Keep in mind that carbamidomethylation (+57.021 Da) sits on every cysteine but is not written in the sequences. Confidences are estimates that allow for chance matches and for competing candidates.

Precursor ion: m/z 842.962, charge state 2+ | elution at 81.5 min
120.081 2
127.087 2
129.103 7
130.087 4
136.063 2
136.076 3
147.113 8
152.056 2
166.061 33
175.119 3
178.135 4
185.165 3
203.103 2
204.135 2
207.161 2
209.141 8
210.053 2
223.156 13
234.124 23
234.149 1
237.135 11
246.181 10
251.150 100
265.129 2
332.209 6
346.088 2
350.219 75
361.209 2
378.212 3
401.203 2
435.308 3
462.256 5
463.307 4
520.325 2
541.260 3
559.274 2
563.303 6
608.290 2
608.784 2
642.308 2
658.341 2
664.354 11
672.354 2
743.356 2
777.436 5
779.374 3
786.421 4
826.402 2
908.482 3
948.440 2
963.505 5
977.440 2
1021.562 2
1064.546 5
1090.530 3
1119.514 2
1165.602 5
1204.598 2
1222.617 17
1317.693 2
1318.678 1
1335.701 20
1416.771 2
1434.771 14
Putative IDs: {"IHVIGTTGEITTTDVK": "near certain, 99%"}
Elemental formula: C73H125N19O26 | Intensity explained: 75% | Cleavages seen: 14 of 15 | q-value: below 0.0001 | Organism: Caenorhabditis elegans | Measured neutral mass: 1683.909 Da | Residues the ladder does not order: G8-E9
Annotated peaks: y1-H2O 129.103, y1-NH3 130.087, y1 147.113, TT internal 203.103, HV-CO internal 209.141, a2 223.156, HV internal 237.135, y2 246.181, b2 251.150, b3-H2O 332.209, b3 350.219, y3 361.209, TGEI internal 401.203, a4 435.308, y4 462.256, b4 463.307, b5 520.325, y5 563.303, y6 664.354, y7 777.436, y15++ 786.421, b9 908.482, y9 963.505, b10 1021.562, y10 1064.546, y11 1165.602, y12-H2O 1204.598, y12 1222.617, y13-H2O 1317.693, y13-NH3 1318.678, y13 1335.701, y14-H2O 1416.771, y14 1434.771

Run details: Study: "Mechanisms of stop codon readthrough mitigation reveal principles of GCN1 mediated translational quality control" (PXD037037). Organisms in this study: Caenorhabditis elegans and Homo sapiens. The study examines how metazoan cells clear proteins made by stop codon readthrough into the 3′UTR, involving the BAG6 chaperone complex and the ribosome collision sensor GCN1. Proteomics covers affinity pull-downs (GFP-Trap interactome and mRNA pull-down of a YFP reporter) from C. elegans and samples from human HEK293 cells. Proteins were digested with trypsin. Setup: Q Exactive HF, HCD.